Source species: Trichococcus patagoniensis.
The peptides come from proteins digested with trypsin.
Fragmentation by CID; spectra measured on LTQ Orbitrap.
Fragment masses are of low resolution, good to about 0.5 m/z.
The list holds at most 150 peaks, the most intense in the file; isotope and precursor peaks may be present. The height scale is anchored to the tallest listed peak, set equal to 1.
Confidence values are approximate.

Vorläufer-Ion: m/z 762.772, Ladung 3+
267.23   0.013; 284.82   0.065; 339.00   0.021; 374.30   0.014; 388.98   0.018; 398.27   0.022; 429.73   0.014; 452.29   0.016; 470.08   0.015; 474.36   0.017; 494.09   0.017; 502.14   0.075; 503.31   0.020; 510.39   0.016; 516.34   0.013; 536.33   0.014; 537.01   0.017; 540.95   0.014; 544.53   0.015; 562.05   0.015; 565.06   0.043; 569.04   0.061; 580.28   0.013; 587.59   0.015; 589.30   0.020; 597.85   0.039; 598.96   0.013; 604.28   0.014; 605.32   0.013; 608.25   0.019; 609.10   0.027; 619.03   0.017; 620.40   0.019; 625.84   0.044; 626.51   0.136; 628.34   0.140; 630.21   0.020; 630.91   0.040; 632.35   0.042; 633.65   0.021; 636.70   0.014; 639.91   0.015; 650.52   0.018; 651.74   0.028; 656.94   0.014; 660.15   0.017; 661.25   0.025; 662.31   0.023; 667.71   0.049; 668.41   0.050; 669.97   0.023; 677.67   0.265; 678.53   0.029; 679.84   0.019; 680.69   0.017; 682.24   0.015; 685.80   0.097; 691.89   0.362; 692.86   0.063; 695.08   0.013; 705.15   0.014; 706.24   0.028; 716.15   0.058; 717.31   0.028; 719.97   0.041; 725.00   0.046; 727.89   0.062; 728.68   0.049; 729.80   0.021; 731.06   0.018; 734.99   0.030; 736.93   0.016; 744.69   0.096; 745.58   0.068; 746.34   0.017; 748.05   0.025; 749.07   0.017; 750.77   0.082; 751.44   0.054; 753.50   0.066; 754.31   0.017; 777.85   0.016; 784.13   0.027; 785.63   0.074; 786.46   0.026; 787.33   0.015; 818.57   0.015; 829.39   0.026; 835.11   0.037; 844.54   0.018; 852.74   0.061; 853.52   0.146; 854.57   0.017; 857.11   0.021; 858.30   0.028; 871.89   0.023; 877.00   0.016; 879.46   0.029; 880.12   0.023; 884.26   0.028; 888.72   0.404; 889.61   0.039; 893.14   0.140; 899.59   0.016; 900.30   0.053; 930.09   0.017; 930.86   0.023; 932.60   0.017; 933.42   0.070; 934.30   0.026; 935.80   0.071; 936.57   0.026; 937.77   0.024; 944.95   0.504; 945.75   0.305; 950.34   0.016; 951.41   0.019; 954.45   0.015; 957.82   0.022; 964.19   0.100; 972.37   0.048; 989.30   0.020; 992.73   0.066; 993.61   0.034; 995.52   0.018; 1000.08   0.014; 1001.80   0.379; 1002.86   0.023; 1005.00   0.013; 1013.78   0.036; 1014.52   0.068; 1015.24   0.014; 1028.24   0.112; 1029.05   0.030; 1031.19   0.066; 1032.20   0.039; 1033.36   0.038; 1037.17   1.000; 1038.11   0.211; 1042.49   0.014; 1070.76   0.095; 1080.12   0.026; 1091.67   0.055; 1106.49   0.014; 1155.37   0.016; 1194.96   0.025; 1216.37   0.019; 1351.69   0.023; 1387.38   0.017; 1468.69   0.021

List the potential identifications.
NVAIIAHVDHGKTTLVDELLK, probability 99%

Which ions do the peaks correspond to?
1037.17 y19++
944.95 y17++
888.72 y16++
1001.80 y18++
691.89 y19+++
677.67 y12++
893.14 b17++
628.34 b12++
1028.24 y19-H2O++
685.80 y19-H2O+++
1070.76 b20++
502.14 y4+
933.42 b9+
734.99 y13++
829.39 y7+
934.30 b9+ isotope
398.27 b4+
1468.69 y13+
503.31 y4+ isotope

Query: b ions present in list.
b4, b9, b12, b17 and b20.